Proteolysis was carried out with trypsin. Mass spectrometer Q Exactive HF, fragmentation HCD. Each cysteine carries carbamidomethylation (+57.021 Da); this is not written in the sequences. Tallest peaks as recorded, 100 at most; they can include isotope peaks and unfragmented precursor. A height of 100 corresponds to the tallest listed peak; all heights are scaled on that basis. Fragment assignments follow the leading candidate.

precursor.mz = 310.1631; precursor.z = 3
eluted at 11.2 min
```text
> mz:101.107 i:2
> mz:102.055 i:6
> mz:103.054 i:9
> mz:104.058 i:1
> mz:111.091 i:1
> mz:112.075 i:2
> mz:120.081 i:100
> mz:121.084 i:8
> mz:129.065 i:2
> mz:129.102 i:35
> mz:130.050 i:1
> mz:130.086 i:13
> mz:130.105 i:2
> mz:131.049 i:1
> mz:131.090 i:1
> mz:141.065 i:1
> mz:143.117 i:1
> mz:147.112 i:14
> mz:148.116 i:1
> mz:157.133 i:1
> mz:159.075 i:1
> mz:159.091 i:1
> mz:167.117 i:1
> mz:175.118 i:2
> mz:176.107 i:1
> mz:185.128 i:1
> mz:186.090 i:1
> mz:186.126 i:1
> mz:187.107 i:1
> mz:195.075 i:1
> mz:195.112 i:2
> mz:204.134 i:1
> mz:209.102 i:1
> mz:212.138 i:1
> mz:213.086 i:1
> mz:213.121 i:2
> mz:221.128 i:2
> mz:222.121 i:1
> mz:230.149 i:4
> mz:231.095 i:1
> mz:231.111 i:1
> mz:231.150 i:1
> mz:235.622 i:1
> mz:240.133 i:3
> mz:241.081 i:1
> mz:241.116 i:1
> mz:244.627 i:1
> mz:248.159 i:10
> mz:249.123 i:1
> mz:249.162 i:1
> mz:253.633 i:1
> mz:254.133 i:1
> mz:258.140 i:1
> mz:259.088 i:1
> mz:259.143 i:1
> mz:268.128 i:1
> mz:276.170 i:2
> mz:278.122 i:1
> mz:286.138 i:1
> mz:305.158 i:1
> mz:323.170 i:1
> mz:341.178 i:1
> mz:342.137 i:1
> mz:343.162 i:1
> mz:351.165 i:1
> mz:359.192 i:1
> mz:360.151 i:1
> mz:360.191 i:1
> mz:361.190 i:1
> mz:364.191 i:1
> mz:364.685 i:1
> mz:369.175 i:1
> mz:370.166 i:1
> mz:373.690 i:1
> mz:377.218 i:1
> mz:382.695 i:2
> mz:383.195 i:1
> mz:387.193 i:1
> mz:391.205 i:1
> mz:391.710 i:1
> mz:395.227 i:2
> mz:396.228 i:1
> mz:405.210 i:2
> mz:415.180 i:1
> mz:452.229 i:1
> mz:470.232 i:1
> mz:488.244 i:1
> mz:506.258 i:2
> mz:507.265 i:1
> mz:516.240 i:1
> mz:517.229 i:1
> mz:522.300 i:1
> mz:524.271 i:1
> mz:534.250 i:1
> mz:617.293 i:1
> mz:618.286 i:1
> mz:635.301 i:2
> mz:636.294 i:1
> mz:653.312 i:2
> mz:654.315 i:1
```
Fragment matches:
147.112 y1 +K
248.159 y2 +T
395.227 y3 +F
524.271 y4 +E
653.312 y5 +E
391.205 y6(2+) +K
276.170 b2 +FK
405.210 b3 +E
534.250 b4 +E
129.102 y1-18
130.086 y1-17
230.149 y2-18
506.258 y4-18
253.633 y4-18(2+)
635.301 y5-18
382.695 y6-17(2+)
516.240 b4-18
517.229 b4-17
377.218 a3
221.128 int FT-28
231.111 int FT-18
249.123 int FT
101.107 imm. K
102.055 imm. E
120.081 imm. F
121.084 imm. F isotope
130.105 y1-18 isotope
131.090 y1-17 isotope
148.116 y1 isotope
231.150 y2-18 isotope
249.162 y2 isotope
254.133 y4-18(2+) isotope
383.195 y6-17(2+) isotope
391.710 y6(2+) isotope
396.228 y3 isotope
507.265 y4-18 isotope
654.315 y5 isotope
Suggested sequence: FKEEFTK
Confidence: very high
Chemical formula: C44H65N9O13 | Bond coverage: 6 of 6 | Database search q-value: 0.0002